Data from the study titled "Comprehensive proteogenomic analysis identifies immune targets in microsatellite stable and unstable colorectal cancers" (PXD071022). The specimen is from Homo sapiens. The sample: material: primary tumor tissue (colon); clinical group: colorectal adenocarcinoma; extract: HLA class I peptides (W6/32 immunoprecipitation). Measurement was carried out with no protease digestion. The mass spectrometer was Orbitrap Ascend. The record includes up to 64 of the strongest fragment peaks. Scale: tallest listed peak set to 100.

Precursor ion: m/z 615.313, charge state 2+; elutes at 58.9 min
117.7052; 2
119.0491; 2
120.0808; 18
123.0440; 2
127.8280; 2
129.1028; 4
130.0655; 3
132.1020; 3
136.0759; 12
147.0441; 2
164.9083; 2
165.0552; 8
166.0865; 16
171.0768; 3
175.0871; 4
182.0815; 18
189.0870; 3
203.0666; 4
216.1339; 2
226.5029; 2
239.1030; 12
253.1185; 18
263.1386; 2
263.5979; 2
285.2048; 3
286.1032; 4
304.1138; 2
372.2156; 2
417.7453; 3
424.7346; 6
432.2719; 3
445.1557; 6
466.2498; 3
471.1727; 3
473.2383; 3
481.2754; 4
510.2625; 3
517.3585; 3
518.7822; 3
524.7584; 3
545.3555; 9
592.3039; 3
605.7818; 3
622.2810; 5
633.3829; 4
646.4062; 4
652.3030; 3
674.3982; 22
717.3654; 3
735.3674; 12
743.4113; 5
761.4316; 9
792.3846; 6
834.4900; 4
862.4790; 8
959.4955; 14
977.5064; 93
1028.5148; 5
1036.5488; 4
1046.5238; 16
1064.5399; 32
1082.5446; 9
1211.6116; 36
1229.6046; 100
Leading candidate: RKFLESTDSF, 99%
Elemental formula: C55H84N14O18; Monoisotopic mass: 1228.6088 Da; Share of listed intensity explained: 49%; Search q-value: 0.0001; Organism: Homo sapiens; Neutral mass: 1228.611 Da; Order not fixed by the main ion series: R1-K2
Annotated peaks:
  166.0865 y1
  253.1185 y2
  285.2048 b2
  432.2719 b3
  545.3555 b4
  674.3982 b5
  761.4316 b6
  862.4790 b7
  977.5064 b8
  1064.5399 b9
  372.2156 b6-H2O^2+
  959.4955 b8-H2O
  1046.5238 b9-H2O
  517.3585 a4
  646.4062 a5
  834.4900 a7
  1036.5488 a9
  171.0768 internal ST-H2O
  189.0870 internal ST
  203.0666 internal DS
  286.1032 internal STD-H2O
  304.1138 internal STD
  120.0808 imm. F